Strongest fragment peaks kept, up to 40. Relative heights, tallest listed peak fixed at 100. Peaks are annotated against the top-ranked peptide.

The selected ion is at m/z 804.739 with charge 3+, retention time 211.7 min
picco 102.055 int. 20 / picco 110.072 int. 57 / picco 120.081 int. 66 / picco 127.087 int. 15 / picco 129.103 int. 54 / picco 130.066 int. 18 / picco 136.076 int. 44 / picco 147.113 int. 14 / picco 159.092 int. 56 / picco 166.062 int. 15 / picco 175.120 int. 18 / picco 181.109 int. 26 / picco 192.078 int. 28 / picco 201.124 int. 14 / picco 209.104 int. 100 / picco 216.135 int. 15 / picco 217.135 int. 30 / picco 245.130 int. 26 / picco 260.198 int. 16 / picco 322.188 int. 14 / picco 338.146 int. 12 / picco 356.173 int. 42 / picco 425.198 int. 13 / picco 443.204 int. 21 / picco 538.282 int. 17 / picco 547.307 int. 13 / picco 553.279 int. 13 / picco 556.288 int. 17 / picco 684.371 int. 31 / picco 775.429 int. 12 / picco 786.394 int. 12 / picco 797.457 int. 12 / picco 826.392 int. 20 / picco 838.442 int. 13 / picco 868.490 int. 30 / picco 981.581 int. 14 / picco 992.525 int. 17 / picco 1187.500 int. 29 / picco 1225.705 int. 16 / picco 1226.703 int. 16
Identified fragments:
- 102.06: imm E
- 110.07: imm H
- 120.08: imm F
- 181.11: a2
- 201.12: SI internal
- 209.10: b2
- 216.14: SK internal
- 217.14: PF-CO internal
- 245.13: PF internal
- 260.20: y2
- 322.19: AIH internal
- 338.15: HAE internal
- 356.17: b3
- 425.20: b4-H2O
- 443.20: b4
- 538.28: b5-H2O
- 547.31: y5
- 556.29: b5
- 684.37: y6
- 797.46: y7
- 868.49: y8
- 981.58: y9
- 1187.50: b11
- 1225.71: y11
- 1226.70: y11 13C
Top hit: AHFSISNS[+27.9949]AEDPFIAIHAESKL
Confidence: possible
Other candidates: AHFSIS[+27.9949]NSAEDPFIAIHAESKL [possible]
The site of the modification is ambiguous.
Neutral mass: 2411.195 Da

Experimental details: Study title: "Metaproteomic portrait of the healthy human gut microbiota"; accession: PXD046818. Experimental condition: organism: human gut metagenome; material: feces; clinical group: healthy. Digestion protease: trypsin. These are HCD spectra acquired on orbitrap.